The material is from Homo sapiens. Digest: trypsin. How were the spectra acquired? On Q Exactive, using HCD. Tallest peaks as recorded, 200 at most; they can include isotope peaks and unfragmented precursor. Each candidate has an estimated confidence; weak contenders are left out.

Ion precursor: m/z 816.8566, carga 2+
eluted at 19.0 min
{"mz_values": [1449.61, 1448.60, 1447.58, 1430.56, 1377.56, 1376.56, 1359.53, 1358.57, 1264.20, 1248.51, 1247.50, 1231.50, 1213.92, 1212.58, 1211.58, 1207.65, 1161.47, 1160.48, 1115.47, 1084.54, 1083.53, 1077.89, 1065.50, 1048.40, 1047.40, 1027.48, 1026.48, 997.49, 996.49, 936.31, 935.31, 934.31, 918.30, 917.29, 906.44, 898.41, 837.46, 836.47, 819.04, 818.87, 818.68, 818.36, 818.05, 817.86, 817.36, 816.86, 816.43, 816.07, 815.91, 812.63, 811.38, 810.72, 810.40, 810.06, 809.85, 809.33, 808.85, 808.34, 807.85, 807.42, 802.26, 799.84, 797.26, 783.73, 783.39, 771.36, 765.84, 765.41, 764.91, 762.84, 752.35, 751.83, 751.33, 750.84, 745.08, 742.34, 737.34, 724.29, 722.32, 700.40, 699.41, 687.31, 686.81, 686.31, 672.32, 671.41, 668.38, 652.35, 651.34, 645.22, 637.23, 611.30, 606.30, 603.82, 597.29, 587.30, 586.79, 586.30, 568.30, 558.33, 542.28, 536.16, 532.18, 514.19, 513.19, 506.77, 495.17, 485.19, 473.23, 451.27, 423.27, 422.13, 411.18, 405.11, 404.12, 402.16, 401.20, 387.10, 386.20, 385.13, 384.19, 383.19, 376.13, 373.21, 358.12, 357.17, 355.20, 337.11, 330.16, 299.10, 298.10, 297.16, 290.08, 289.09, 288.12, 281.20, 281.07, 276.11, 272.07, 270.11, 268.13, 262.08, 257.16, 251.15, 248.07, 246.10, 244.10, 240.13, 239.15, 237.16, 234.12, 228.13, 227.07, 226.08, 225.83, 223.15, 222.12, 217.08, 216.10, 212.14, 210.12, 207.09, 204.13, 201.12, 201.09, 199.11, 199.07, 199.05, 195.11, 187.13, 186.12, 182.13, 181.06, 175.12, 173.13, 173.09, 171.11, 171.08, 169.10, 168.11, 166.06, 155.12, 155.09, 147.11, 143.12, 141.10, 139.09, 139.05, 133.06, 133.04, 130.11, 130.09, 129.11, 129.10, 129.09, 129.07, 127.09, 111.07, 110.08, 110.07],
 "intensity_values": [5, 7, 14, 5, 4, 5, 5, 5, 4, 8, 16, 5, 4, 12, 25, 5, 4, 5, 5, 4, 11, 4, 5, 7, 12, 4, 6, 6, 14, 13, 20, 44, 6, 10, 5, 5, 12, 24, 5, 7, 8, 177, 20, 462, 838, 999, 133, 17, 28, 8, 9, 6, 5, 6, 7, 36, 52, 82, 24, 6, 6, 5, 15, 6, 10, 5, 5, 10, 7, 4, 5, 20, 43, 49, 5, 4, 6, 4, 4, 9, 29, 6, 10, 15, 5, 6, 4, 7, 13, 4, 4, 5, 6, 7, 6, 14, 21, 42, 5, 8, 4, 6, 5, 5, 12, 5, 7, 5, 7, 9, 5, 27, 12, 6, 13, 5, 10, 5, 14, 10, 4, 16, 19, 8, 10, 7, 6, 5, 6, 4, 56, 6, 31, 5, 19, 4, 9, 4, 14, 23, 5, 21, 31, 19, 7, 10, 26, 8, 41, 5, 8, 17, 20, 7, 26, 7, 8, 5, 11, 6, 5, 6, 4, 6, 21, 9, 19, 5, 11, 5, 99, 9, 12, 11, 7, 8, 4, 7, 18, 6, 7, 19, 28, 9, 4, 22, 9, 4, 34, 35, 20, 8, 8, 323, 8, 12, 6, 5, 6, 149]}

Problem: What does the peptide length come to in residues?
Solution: Its length is 14 residues.

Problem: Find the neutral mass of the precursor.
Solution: Neutral mass: 1631.699 Da; formula: (m/z − 1.00728) × 2.

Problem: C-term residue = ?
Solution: Asparagine, N.

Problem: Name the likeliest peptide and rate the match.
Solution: GKAESLIHC(+57.02)SQC(+57.02)EN
Confidence: confident

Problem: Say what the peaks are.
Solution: 133.06 (y1), 422.13 (y3), 637.23 (y5), 797.26 (y6), 934.31 (y7), 1047.40 (y8), 1160.48 (y9), 1247.50 (y10), 1376.56 (y11), 1447.58 (y12), 724.29 (y12(2+)), 186.12 (b2), 257.16 (b3), 386.20 (b4), 473.23 (b5), 699.41 (b7), 836.47 (b8), 996.49 (b9), 1083.53 (b10), 1211.58 (b11), 606.30 (b11(2+)), 686.31 (b12(2+)), 750.84 (b13(2+)), 244.10 (y2-18), 404.12 (y3-18), 405.11 (y3-17), 532.18 (y4-18), 917.29 (y7-17), 1358.57 (y11-18), 1359.53 (y11-17), 1430.56 (y12-17), 168.11 (b2-18), 169.10 (b2-17), 239.15 (b3-18), 240.13 (b3-17), 568.30 (b6-18), 1065.50 (b10-18), 597.29 (b11-18(2+)), 671.41 (a7), 807.85 (p-18(2+)), 808.34 (p-17(2+)), 816.86 (p(2+)), 173.09 (int. AE-28), 173.13 (int. SL-28), 199.07 (int. ES-18), 201.09 (int. AE), 201.12 (int. SL), 216.10 (int. SQ), 217.08 (int. ES), 223.15 (int. IH-28), 248.07 (int. C(+57.02)S), 251.15 (int. IH), 270.11 (int. AES-18), 272.07 (int. C(+57.02)E-18), 288.12 (int. AES), 290.08 (int. C(+57.02)E), 298.10 (int. HC(+57.02)), 330.16 (int. ESL), 358.12 (int. C(+57.02)SQ-18), 376.13 (int. C(+57.02)SQ), 385.13 (int. HC(+57.02)S), 401.20 (int. AESL), 411.18 (int. IHC(+57.02)), 451.27 (int. SLIH), 513.19 (int. HC(+57.02)SQ), 536.16 (int. C(+57.02)SQC(+57.02)), 110.07 (H immonium), 133.04 (C(cam) immonium), 111.07 (H immonium isotope), 187.13 (b2 isotope), 299.10 (int. HC(+57.02) isotope), 514.19 (int. HC(+57.02)SQ isotope), 686.81 (b12(2+) isotope), 687.31 (b12(2+) 2nd isotope), 817.36 (p(2+) isotope), 817.86 (p(2+) 2nd isotope), 818.36 (p(2+) 3rd isotope), 918.30 (y7-17 isotope), 935.31 (y7 isotope), 936.31 (y7 2nd isotope), 997.49 (b9 isotope), 1048.40 (y8 isotope), 1084.54 (b10 isotope), 1161.47 (y9 isotope), 1212.58 (b11 isotope), 1377.56 (y11 isotope), 1448.60 (y12 isotope), 1449.61 (y12 2nd isotope)